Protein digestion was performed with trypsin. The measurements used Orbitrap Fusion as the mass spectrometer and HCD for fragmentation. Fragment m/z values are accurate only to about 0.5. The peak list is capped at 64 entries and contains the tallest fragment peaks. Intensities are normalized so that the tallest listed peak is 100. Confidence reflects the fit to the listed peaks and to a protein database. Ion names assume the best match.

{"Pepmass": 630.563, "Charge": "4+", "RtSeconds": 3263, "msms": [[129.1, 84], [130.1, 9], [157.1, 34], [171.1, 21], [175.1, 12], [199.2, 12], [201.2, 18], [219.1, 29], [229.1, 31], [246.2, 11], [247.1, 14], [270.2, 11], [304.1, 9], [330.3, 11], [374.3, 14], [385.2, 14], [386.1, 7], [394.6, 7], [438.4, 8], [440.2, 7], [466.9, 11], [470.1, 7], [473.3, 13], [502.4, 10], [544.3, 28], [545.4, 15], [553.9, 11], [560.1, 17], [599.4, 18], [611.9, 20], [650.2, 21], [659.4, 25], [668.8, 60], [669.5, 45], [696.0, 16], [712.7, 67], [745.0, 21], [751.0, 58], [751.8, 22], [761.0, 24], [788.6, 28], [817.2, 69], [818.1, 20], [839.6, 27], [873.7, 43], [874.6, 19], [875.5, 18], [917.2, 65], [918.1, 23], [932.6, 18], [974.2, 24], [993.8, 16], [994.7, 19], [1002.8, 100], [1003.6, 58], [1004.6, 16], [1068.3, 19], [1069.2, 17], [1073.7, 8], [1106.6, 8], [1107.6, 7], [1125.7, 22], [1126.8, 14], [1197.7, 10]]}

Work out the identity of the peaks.
175.1 = y1 | 246.2 = y2 | 374.3 = y3 | 473.3 = y4 | 544.3 = y5 | 659.4 = y6 | 330.3 = y6^2+ | 788.6 = y7 | 394.6 = y7^2+ | 875.5 = y8 | 438.4 = y8^2+ | 932.6 = y9 | 466.9 = y9^2+ | 502.4 = y10^2+ | 1106.6 = y11 | 553.9 = y11^2+ | 696.0 = y14^2+ | 817.2 = y16^2+ | 873.7 = y17^2+ | 917.2 = y18^2+ | 611.9 = y18^3+ | 974.2 = y19^2+ | 1002.8 = y20^2+ | 668.8 = y20^3+ | 1068.3 = y21^2+ | 712.7 = y21^3+ | 1125.7 = y22^2+ | 751.0 = y22^3+ | 157.1 = b2 | 270.2 = b3 | 385.2 = b4 | 1073.7 = b22^2+ | 229.1 = y2-17 | 129.1 = a2 | 1107.6 = y11 13C

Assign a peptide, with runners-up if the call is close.
GVIDMGNSLIERGACAGSEDAVKAR
Confidence: 99%

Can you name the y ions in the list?
y1, y2, y3, y4, y5, y6, y7, y8, y9, y10, y11, y14, y16, y17, y18, y19, y20, y21 and y22.

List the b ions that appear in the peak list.
b2, b3, b4 and b22.